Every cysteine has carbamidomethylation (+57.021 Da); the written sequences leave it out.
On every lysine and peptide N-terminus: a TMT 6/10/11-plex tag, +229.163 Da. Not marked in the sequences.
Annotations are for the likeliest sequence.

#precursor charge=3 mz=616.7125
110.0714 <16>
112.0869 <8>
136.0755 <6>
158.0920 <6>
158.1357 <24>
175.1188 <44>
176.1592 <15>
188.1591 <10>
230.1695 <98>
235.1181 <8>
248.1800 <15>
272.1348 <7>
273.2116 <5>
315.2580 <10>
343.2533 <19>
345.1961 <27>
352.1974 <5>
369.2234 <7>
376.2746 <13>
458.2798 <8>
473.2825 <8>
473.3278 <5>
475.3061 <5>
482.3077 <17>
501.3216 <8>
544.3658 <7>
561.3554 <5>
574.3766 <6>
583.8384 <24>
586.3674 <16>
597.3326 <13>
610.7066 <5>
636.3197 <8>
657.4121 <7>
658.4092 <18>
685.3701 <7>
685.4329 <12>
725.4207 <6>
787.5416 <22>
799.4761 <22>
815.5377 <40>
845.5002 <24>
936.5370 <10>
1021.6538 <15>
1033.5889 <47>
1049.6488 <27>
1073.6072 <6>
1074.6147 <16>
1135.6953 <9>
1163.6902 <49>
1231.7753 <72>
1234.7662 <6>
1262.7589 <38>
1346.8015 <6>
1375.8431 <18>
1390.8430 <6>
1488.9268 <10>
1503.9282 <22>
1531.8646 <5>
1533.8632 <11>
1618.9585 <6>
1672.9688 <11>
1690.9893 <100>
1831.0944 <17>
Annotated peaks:
175.12 y1+ +R
473.28 y4+ +LAN
586.37 y5+ +L
685.43 y6+ +V
799.48 y7+ +N
936.54 y8+ +H
1033.59 y9+ +P
1390.84 y10+ +K
1503.93 y11+ +L
345.20 b1+ +D
458.28 b2+ +L
815.54 b3+ +K
1049.65 b5+ +PH
1163.69 b6+ +N
1262.76 b7+ +V
1375.84 b8+ +L
1488.93 b9+ +L
158.09 y1-NH3+
272.13 y2-NH3+
787.54 a3+
1021.65 a5+
1135.70 a6+
1234.77 a7+
610.71 precursor-H2O+++
235.12 int PH
110.07 imm H
112.09 imm R-NH3
230.17 cleaved tag
Best match: DLKPHNVLLANR
Confidence in the match: 0.99
Could also be: nothing close
Monoisotopic mass: 1847.1147 Da; Precursor mass error: +0.5 ppm; Intensity explained: 53%; Cleavages seen: 10 of 11; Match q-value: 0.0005; Taxon: Nematostella vectensis

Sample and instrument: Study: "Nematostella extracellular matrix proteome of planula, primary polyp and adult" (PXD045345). Sampled organism(s): Nematostella vectensis. Recorded for this sample: material: decellularized mesoglea (extracellular matrix). enzyme=trypsin. Spectra were acquired on Q Exactive.